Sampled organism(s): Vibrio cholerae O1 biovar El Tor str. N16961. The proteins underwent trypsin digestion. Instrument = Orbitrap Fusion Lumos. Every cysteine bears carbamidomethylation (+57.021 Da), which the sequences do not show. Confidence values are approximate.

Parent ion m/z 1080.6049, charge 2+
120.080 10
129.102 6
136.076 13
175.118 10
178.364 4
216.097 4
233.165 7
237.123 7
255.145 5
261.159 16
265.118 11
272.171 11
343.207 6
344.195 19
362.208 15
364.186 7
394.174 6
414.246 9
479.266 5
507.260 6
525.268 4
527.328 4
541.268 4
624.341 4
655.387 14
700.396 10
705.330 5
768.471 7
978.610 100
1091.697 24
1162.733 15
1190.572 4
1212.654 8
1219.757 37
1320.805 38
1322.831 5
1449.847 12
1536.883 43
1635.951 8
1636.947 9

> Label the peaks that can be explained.
120.080: imm. F
136.076: imm. Y
175.118: y1
233.165: a2
237.123: int(TY-CO)
255.145: y2-NH3
261.159: b2
265.118: int(TY)
272.171: y2
343.207: y3
344.195: b3-H2O
362.208: b3
364.186: int(TYV)
414.246: y4
507.260: b4-H2O
525.268: b4
527.328: y5
624.341: b5
655.387: y7
768.471: y8
978.610: y10
1091.697: y11
1162.733: y12
1219.757: y13
1320.805: y14
1449.847: y15
1536.883: y16
1635.951: y17
1636.947: y17+i

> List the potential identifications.
LFTYVSETGALPILGAIAAPR
Confidence: 99%

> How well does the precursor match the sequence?
The calculated value is m/z 1080.6068, and the resulting error is -1.8 ppm.

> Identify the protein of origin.
Ferritin (VC_0078, Q9KVR1), residues 63 to 83.

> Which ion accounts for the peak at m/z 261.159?
The peak at m/z 261.159 is b2: the first 2 residues (LF), charge 1+.

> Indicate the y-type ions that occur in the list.
y1, y2, y3, y4, y5, y7, y8, y10, y11, y12, y13, y14, y15, y16 and y17.